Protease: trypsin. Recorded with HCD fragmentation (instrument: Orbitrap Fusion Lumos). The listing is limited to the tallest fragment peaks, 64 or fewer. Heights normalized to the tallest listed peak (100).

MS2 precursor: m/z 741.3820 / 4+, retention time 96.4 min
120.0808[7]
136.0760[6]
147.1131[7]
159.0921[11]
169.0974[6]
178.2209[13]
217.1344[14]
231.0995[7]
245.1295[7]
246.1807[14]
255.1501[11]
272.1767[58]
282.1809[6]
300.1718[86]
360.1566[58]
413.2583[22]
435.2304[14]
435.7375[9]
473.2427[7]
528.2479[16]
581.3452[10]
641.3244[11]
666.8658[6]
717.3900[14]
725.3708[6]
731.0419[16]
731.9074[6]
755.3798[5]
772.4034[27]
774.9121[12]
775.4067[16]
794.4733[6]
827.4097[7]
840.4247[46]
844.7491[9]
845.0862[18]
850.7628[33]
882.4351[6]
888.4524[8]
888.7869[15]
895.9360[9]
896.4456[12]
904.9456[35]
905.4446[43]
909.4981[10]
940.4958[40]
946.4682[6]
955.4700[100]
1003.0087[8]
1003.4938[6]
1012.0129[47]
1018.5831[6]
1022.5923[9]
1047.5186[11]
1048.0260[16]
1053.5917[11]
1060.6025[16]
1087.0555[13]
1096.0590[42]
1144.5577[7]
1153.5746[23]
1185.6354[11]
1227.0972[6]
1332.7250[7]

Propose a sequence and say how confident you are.
WLIPFDPALTEMDTFYLDKYKEVK (0.99)

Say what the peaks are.
m/z 147.1131: y1 +K
m/z 246.1807: y2 +V
m/z 794.4733: y6
m/z 909.4981: y7 +D
m/z 1022.5923: y8 +L
m/z 1332.7250: y10 +FY
m/z 666.8658: y10^2+
m/z 717.3900: y11^2+ +T
m/z 774.9121: y12^2+ +D
m/z 840.4247: y13^2+ +M
m/z 904.9456: y14^2+ +E
m/z 955.4700: y15^2+ +T
m/z 1012.0129: y16^2+ +L
m/z 1096.0590: y18^2+ +PA
m/z 731.0419: y18^3+
m/z 1153.5746: y19^2+ +D
m/z 1227.0972: y20^2+ +F
m/z 850.7628: y21^3+ +P
m/z 888.4524: y22^3+ +I
m/z 300.1718: b2 +WL
m/z 413.2583: b3 +I
m/z 772.4034: b6 +PFD
m/z 940.4958: b8 +PA
m/z 1053.5917: b9 +L
m/z 895.9360: y14-18^2+
m/z 946.4682: y15-18^2+
m/z 1003.0087: y16-18^2+
m/z 1003.4938: y16-17^2+
m/z 1087.0555: y18-18^2+
m/z 1144.5577: y19-18^2+
m/z 272.1767: a2
m/z 169.0974: internal PA
m/z 217.1344: internal PF-28
m/z 231.0995: internal TE
m/z 245.1295: internal PF
m/z 282.1809: internal PAL
m/z 360.1566: internal PFD
m/z 473.2427: internal IPFD
m/z 528.2479: internal PFDPA
m/z 120.0808: imm(F)
m/z 136.0760: imm(Y)
m/z 159.0921: imm(W)
m/z 775.4067: y12^2+ 13C
m/z 888.7869: y22^3+ 13C
m/z 896.4456: y14-18^2+ 13C
m/z 905.4446: y14^2+ 13C